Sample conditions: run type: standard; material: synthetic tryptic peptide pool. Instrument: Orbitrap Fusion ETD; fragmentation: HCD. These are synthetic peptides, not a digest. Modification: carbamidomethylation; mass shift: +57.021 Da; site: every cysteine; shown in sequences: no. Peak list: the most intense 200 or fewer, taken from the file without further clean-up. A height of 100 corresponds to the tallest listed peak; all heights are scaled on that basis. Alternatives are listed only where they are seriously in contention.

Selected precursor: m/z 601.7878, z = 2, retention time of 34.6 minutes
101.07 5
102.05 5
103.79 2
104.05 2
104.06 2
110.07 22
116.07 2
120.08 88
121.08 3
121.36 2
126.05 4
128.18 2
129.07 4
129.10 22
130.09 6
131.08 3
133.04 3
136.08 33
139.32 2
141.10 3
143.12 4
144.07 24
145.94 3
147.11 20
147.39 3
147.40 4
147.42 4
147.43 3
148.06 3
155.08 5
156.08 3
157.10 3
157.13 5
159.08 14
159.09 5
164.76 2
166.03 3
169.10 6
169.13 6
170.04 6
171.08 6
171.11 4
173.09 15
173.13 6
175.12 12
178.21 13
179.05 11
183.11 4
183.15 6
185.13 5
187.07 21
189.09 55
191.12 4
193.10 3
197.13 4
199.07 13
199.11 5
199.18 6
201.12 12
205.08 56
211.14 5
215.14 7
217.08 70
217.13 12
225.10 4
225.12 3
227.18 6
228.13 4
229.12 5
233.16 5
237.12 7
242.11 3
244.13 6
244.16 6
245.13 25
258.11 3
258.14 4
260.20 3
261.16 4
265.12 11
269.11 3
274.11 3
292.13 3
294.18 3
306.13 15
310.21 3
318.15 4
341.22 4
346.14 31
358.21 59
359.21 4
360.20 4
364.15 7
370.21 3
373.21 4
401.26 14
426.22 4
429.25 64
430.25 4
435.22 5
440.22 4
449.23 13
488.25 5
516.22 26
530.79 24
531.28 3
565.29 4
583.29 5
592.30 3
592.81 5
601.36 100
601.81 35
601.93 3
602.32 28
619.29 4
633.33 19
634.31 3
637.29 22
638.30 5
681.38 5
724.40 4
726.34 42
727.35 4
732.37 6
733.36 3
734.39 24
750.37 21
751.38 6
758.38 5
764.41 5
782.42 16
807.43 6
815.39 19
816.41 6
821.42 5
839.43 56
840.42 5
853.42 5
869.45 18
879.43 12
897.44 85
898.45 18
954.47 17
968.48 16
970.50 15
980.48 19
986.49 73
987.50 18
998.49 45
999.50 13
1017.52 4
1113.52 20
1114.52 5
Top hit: DTFLRTYTDA
Match confidence: confident
Modified residues: none
Calculated mass: 1201.5615 Da
Precursor mass error: -0.4 ppm
Intensity explained: 48%
Bonds covered: 8 of 9
Precursor neutral mass: 1201.561 Da
Termini: one end was not made by the enzyme
Order taken from the database: D1-T2
Annotated peaks: 120.08 [imm F]; 897.44 [b7+]; 986.49 [y8+]; 217.08 [b2+]; 839.43 [y7+]; 205.08 [y2+]; 189.09 [a2+]; 998.49 [b8+]; 726.34 [y6+]; 136.08 [imm Y]; 346.14 [b3-H2O+]; 734.39 [b6+]; 187.07 [y2-H2O+]; 1113.52 [b9+]; 633.33 [b5+]; 980.48 [b8-H2O+]; 987.50 [y8+ M+1]; 869.45 [a7+]; 898.45 [b7+ M+1]; 968.48 [y8-H2O+]; 306.13 [y3+]; 970.50 [a8+]; 199.07 [b2-H2O+]; 999.50 [b8+ M+1]; 449.23 [b7++]; 879.43 [b7-H2O+]; 265.12 [int TY]; 364.15 [b3+]; 237.12 [int TY-CO]; 233.16 [int FL-CO]; 840.42 [y7+ M+1]; 1114.52 [b9+ M+1]; 821.42 [y7-H2O+]; 727.35 [y6+ M+1]; 440.22 [b7-H2O++]; 261.16 [int FL]; 121.08 [imm F M+1]